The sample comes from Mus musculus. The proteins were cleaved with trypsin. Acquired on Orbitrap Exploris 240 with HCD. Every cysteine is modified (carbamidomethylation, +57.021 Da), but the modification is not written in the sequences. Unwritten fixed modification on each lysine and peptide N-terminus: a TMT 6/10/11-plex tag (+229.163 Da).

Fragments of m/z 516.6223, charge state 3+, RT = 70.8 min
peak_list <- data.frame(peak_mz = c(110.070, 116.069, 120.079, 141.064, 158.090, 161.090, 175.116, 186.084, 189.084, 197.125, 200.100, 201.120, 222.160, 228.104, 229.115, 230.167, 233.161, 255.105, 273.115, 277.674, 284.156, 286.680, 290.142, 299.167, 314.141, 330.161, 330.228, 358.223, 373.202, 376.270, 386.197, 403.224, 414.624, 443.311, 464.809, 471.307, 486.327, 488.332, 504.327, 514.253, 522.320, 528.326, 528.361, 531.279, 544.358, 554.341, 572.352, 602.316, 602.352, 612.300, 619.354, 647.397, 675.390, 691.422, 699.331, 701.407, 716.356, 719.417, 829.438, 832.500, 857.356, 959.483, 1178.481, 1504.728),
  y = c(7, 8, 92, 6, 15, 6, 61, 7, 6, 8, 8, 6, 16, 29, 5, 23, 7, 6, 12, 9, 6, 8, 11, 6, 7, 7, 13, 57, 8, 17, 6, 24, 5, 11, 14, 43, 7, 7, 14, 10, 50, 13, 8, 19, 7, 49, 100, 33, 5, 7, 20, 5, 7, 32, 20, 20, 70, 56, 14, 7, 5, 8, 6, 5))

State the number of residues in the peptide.
It has 11 residues.

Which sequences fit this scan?
QITFLNAQIDR
Conf.: 99%

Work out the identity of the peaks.
120.079 F immonium | 158.090 y(1)-17 | 175.116 y(1) | 186.084 NA internal | 200.100 AQ internal | 201.120 ID-28 internal | 229.115 ID internal | 230.167 tag ion | 273.115 y(2)-17 | 290.142 y(2) | 299.167 LNA internal | 314.141 NAQ internal | 330.228 a(1) | 358.223 b(1) | 386.197 y(3)-17 | 403.224 y(3) | 443.311 a(2) | 471.307 b(2) | 514.253 y(4)-17 | 531.279 y(4) | 544.358 a(3) | 554.341 b(3)-18 | 572.352 b(3) | 602.316 y(5) | 691.422 a(4) | 699.331 y(6)-17 | 701.407 b(4)-18 | 716.356 y(6) | 719.417 b(4) | 829.438 y(7) | 832.500 b(5) | 959.483 y(8)-17

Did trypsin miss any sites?
The peptide contains none.

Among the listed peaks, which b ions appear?
b1, b2, b3, b4 and b5.

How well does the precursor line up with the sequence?
The m/z calculates to 516.6296, so the error is -14.2 ppm.

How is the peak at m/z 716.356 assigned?
The ion y(6) accounts for m/z 716.356: the last 6 residues (NAQIDR), charge 1+.